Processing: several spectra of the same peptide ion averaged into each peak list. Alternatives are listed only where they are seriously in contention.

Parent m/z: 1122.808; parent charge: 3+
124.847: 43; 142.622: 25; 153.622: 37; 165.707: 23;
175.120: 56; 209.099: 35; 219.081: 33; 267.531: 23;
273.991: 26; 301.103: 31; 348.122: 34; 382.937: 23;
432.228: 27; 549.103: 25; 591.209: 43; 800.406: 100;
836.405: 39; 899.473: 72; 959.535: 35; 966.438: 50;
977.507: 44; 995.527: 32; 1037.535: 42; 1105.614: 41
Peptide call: M(ox)AEENKWTDN(deam)AEPTEDSSDYHVTTSQHAR - long shot, 35%; M(ox)AEEN(deam)KWTDNAEPTEDSSDYHVTTSQHAR - long shot, 25%
These differ only in where the modification sits.
Marked peaks (top candidate):
ion	m/z
y1	175.120
y7	800.406
y8	899.473
b2	219.081
b3	348.122
b5	591.209

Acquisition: Sample organism: Escherichia coli. Ion dissociation was performed by HCD.